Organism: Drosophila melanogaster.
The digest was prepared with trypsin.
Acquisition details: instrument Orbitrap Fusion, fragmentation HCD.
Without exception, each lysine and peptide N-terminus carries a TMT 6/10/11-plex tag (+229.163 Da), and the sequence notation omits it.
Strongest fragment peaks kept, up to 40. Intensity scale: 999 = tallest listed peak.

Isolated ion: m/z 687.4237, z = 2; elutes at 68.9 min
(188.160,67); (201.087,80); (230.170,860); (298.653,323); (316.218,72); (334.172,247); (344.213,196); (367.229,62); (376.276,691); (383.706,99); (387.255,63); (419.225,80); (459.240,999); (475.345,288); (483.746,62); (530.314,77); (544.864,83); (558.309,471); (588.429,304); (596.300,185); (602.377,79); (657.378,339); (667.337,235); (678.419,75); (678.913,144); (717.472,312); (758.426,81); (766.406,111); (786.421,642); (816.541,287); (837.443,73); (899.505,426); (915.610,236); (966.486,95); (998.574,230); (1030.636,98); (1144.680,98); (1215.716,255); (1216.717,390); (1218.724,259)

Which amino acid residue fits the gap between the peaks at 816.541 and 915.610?
With a residue mass of 99.068, valine (V) matches the gap of 99.069.

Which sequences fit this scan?
- NDVVELVK | secure, 99%

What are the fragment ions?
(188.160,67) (?); (201.087,80) (?); (230.170,860) (tag ion); (298.653,323) (?); (316.218,72) (a1); (334.172,247) (?); (344.213,196) (b1); (367.229,62) (?); (376.276,691) (y1); (383.706,99) (?); (387.255,63) (?); (419.225,80) (?); (459.240,999) (b2); (475.345,288) (y2); (483.746,62) (?); (530.314,77) (a3); (544.864,83) (?); (558.309,471) (b3); (588.429,304) (y3); (596.300,185) (?); (602.377,79) (?); (657.378,339) (b4); (667.337,235) (?); (678.419,75) (prec-H2O^2); (678.913,144) (prec-NH3^2); (717.472,312) (y4); (758.426,81) (a5); (766.406,111) (?); (786.421,642) (b5); (816.541,287) (y5); (837.443,73) (?); (899.505,426) (b6); (915.610,236) (y6); (966.486,95) (?); (998.574,230) (b7); (1030.636,98) (y7); (1144.680,98) (?); (1215.716,255) (?); (1216.717,390) (?); (1218.724,259) (?)

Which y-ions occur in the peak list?
y1, y2, y3, y4, y5, y6 and y7.

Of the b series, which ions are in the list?
b1, b2, b3, b4, b5, b6 and b7.